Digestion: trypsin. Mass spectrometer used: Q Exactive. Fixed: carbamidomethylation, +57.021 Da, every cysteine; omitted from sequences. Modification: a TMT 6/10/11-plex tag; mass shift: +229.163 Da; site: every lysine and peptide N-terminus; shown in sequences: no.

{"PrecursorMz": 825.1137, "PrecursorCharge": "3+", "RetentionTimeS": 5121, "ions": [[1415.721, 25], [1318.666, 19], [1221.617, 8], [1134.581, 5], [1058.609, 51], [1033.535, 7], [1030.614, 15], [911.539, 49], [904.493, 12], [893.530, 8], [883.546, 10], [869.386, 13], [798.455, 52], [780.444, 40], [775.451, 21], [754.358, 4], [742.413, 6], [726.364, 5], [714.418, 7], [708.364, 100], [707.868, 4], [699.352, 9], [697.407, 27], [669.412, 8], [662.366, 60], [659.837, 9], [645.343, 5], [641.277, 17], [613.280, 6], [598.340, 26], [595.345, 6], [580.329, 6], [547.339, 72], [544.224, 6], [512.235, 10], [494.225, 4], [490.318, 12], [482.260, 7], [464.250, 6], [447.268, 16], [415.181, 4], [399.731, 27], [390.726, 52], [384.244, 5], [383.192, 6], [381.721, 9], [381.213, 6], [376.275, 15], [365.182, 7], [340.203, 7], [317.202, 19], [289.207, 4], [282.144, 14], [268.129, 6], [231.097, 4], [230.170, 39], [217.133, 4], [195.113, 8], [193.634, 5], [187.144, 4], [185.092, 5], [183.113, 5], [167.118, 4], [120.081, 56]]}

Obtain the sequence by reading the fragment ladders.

Precursor record: m/z 825.1137 | charge 3+ | neutral mass 2472.319 Da.

y ladder, starting at 19.018 for water plus a proton, read from the C-terminus:
y1 376.275: +357.257 = K(+229.16)
y2 490.318: +114.043 = N
y3 547.339: +57.021 = G
y4 662.366: +115.027 = a gap consistent with D
y5 775.451: +113.085 = L/I
y6 904.493: +129.042 = E
y7 1033.535: +129.042 = E
y8 1134.581: +101.046 = T
y9 1221.617: +87.036 = S
y10 1318.666: +97.049 = P
y11 1415.721: +97.055 = P
Beyond the last y ion, up to the whole peptide (MH+): 1057.61 = a gap that this step does not resolve

The b ions, taken from the N-terminus, build up from a proton (1.007):
b1 317.202: +316.195 = S with the terminal +229.16
b(n) 598.340: +281.138 = a gap that this step does not resolve
b(n) 697.407: +99.067 = V
b(n) 798.455: +101.048 = T
b(n) 911.539: +113.084 = L/I
b(n) 1058.609: +147.070 = F

The steps fix S{281.138}VTLFPPSTEEL{115.027}GNK, where a mass stands for residues that they leave open. L is written for L/I.

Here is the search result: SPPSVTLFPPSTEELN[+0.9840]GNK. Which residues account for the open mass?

PPS weighs 281.138, for the gap of 281.138.
N[+0.9840] weighs 115.027, for the gap of 115.027.
The whole peptide comes to 2472.315 Da, against 2472.319 measured.

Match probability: 99%
Assigned peaks:
376.275	y1
490.318	y2
547.339	y3
662.366	y4
775.451	y5
904.493	y6
1033.535	y7
1134.581	y8
1221.617	y9
1318.666	y10
659.837	y10^2
1415.721	y11
708.364	y11^2
317.202	b1
598.340	b4
697.407	b5
798.455	b6
911.539	b7
1058.609	b8
645.343	y4-17
699.352	y11-18^2
580.329	b4-18
780.444	b6-18
893.530	b7-18
289.207	a1
669.412	a5
883.546	a7
1030.614	a8
167.118	PP-28 internal
185.092	PS internal
195.113	PP internal
231.097	TE internal
282.144	PPS internal
381.213	PPSV internal
383.192	PPST internal
415.181	PSTE internal
482.260	PPSVT internal
512.235	PPSTE internal
544.224	PSTEE internal
595.345	PPSVTL internal
641.277	PPSTEE internal
120.081	Imm-F
230.170	cleaved tag